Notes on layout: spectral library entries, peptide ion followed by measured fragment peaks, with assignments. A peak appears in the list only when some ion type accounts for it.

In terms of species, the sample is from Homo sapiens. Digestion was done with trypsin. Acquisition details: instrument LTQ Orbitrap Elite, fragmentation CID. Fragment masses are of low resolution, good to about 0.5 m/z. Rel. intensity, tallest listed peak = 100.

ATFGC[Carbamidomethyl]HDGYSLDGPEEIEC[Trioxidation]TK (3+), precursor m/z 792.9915
510.3 = 27 [y4-H2O],
528.3 = 33 [y4],
605.4 = 32 [b11^2],
641.4 = 30 [y5 or y11^2],
654.0 = 24 [b12-H2O^2],
662.8 = 100 [b12^2],
682.3 = 29 [b13-H2O^2],
691.3 = 35 [b13^2],
804.6 = 42 [b15^2],
868.9 = 76 [b16^2],
916.6 = 25 [b17-H2O^2],
925.5 = 50 [b17^2],
990.3 = 91 [b18^2],
996.6 = 36 [y8],
1053.5 = 97 [y9],
1054.4 = 45 [y9 13C],
1065.8 = 35 [b19^2],
1168.6 = 26 [y10],
1281.8 = 26 [y11],
1368.7 = 56 [y12]
Estimated confidence: 0.85